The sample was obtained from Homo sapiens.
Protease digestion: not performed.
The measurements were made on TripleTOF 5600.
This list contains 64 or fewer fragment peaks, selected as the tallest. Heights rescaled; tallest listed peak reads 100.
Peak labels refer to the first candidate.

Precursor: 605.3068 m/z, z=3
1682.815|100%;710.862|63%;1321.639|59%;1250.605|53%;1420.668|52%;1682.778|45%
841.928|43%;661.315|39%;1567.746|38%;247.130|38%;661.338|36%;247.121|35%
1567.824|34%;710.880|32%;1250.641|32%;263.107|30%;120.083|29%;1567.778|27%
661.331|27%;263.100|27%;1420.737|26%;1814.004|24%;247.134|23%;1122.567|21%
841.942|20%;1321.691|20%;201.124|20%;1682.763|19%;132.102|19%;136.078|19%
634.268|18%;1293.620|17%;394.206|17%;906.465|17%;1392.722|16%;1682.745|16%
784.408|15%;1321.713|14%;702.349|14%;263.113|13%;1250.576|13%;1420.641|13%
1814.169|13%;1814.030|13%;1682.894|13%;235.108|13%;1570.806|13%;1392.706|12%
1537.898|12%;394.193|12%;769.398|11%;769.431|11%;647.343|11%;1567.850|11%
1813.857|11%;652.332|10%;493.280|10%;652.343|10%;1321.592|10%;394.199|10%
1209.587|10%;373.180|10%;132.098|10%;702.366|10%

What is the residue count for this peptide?
17 residues.

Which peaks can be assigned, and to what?
- 132.102: y1 +I
- 247.130: y2 +D
- 394.199: y3 +F
- 769.431: b8
- 906.465: b9 +H
- 1122.567: b11 +SE
- 1250.605: b12 +Q
- 1321.639: b13 +A
- 661.331: b13^2+
- 1420.737: b14 +V
- 710.862: b14^2+
- 1567.778: b15 +F
- 784.408: b15^2+
- 1682.815: b16 +D
- 652.332: b13-18^2+
- 702.349: b14-17^2+
- 1392.722: a14
- 120.083: immonium F

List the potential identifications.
{"GPSGQKTIHSEQAVFDI": "99%"}

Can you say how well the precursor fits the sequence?
Calculated m/z 605.3075 implies an error of -1.1 ppm.

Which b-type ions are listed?
b8, b9, b11, b12, b13, b14, b15 and b16.

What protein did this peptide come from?
CD166 antigen (ALCAM, Q13740), residues 226 to 242.